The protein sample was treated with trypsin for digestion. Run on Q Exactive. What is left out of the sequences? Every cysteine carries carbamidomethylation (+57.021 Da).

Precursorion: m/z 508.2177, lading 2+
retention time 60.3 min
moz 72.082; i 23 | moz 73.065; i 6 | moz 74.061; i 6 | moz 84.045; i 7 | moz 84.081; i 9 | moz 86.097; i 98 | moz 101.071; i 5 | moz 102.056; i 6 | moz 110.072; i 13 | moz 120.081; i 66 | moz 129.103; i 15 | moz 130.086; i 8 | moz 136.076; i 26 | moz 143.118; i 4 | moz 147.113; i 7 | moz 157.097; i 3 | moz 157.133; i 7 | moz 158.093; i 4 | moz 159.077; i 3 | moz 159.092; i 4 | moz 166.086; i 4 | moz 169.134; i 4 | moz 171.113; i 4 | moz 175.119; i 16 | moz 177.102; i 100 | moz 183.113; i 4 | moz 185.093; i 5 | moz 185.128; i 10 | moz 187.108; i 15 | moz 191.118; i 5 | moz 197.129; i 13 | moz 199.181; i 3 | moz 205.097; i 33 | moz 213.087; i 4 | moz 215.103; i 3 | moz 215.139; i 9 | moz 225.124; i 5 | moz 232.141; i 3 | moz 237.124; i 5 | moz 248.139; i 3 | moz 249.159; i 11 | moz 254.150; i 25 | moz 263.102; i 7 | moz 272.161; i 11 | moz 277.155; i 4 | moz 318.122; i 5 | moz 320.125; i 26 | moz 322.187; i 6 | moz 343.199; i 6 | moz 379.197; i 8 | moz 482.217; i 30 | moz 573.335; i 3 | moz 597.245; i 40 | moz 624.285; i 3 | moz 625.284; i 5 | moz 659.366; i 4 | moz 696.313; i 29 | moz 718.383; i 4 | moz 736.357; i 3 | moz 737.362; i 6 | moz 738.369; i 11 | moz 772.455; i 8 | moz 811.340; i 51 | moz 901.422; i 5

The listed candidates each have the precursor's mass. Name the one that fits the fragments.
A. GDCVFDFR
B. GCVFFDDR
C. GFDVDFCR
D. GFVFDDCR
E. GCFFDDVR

Best fit: C

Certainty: high
Peak annotations: 72.082 (imm(V)) | 120.081 (imm(F)) | 158.093 (y1-NH3+) | 175.119 (y1+) | 177.102 (a2+) | 187.108 (DV-CO internal) | 205.097 (b2+) | 215.103 (DV internal) | 263.102 (FD internal) | 318.122 (y2-NH3+) | 320.125 (b3+) | 482.217 (y3+) | 597.245 (y4+) | 696.313 (y5+) | 811.340 (y6+)